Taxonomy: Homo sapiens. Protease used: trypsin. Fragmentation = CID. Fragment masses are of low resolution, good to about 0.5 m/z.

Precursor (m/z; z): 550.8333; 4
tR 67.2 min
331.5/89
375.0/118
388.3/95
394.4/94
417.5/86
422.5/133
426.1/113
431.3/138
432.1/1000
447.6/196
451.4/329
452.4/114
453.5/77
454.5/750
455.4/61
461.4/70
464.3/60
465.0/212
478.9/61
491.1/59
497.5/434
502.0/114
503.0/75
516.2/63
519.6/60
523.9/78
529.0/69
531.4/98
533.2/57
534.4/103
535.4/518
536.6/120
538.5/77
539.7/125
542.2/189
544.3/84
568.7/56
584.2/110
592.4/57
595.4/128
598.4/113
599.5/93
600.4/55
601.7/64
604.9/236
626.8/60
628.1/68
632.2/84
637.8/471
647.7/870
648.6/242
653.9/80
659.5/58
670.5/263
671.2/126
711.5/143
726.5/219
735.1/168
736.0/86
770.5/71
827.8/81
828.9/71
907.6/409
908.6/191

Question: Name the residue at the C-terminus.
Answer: R, that is, arginine.

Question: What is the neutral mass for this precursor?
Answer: Neutral mass: 2199.304 Da; formula: (m/z − 1.00728) × 4.

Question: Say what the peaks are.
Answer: 451.4 -> y3, 598.4 -> y4, 711.5 -> y5, 907.6 -> y7, 454.5 -> y7^2, 670.5 -> y8^2, 447.6 -> y8^3, 735.1 -> y9^2, 770.5 -> y10^2, 331.5 -> b3^2, 431.3 -> b5^2, 647.7 -> b6^2, 497.5 -> b8^3, 535.4 -> b9^3, 452.4 -> y3 iso1, 908.6 -> y7 iso1

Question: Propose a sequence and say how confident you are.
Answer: LK[+304.2071]DAEK[+304.2071]PVLFFER [99%]

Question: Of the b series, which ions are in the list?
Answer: b3, b5, b6, b8 and b9.

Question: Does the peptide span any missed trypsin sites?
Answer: 1, located after K2.

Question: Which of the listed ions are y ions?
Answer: y3, y4, y5, y7, y8, y9 and y10.

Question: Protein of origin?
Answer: Deoxycytidine kinase (DCK, P27707), residues 116 to 128.